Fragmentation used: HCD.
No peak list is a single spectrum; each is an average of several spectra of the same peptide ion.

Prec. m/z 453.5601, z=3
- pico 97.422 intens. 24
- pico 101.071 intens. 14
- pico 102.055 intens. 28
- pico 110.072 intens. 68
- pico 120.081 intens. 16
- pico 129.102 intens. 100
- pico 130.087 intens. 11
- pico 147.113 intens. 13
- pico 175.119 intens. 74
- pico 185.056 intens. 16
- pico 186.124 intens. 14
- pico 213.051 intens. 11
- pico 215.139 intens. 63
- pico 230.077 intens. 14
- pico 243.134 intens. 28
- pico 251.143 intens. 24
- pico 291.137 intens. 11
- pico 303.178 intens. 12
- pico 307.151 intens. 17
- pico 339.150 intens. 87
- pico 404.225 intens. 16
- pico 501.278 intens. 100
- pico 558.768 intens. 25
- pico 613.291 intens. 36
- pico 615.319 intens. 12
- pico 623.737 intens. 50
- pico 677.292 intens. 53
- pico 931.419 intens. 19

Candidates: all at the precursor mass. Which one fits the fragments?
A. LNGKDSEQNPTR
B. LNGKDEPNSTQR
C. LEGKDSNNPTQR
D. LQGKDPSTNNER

C, i.e. LEGKDSNNPTQR. In terms of matched b and y ions, the counts are 2 for A, 3 for B, 9 for C and 1 for D.

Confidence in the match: 99%
Fragment matches:
* 501.278 = y(4)
* 175.119 = y(1)
* 215.139 = a(2)
* 102.055 = immonium E
* 243.134 = b(2)
* 558.768 = y(10)^2
* 251.143 = y(4)^2
* 931.419 = y(8)
* 404.225 = y(3)
* 186.124 = int(GK)
* 101.071 = immonium Q
* 303.178 = y(2)
* 615.319 = y(5)